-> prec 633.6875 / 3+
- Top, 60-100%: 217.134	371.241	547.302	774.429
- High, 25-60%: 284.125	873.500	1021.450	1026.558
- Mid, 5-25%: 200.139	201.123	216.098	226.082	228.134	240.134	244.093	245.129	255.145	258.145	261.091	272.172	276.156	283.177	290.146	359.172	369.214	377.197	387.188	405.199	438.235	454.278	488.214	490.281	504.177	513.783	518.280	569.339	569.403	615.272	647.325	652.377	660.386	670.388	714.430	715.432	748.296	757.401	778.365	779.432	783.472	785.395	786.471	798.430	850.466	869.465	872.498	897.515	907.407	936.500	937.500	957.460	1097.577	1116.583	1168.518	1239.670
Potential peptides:
- KLAGQATINEVNIGIAMR, almost certain
PTMs: none
Formula: C81H143N25O25S
Cleavages seen: 10 of 17
Protein's organism: Chlorobaculum tepidum
Labelled peaks:
* 377.197 = y3
* 490.281 = y4
* 547.302 = y5
* 660.386 = y6
* 774.429 = y7
* 873.500 = y8
* 1116.583 = y10
* 569.339 = b6
* 670.388 = b7
* 783.472 = b8
* 897.515 = b9
* 1026.558 = b10
* 513.783 = b10^2
* 1239.670 = b12
* 757.401 = y7-17
* 652.377 = b7-18

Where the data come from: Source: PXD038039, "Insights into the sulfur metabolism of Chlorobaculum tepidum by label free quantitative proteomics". Derived from Chlorobaculum tepidum TLS. Sample conditions: material: whole cell lysate; time: 20 hours post incubation. The proteins underwent trypsin digestion. Fragmented by HCD.